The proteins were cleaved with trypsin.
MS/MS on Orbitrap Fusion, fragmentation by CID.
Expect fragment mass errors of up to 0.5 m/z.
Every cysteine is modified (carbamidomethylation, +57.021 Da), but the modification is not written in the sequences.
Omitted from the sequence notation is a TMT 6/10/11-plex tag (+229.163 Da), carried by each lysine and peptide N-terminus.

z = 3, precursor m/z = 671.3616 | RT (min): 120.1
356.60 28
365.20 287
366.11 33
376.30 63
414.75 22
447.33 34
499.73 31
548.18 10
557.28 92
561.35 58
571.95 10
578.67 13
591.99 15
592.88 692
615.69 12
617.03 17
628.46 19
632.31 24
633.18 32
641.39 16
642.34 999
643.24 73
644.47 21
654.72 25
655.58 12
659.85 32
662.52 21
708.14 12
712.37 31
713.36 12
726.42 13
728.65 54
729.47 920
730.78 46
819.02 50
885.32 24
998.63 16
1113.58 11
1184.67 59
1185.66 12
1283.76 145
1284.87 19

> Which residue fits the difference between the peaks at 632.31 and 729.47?
A gap of 97.16 fits proline (P), residue mass 97.05.

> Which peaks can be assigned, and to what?
376.30: y1 +K, 447.33: y2 +A, 561.35: y3 +N, 632.31: y4 +A, 729.47: y5 +P, 365.20: y5 2+, 414.75: y6 2+ +V, 885.32: b6, 499.73: b7 2+ +L, 1113.58: b8 +D, 557.28: b8 2+, 1184.67: b9 +A, 592.88: b9 2+, 1283.76: b10 +V, 642.34: b10 2+, 712.37: y5-NH3, 713.36: y5-NH3 isotope, 1185.66: b9 isotope, 1284.87: b10 isotope

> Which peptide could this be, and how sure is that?
FGGSCFLDAVPANAK
Confidence: high

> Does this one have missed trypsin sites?
None present.

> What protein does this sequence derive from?
USP domain-containing protein (PAPYR_7907, A0ABQ8UIY8), residues 894 to 908.

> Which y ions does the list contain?
y1, y2, y3, y4, y5 and y6.

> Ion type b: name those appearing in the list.
b6, b7, b8, b9 and b10.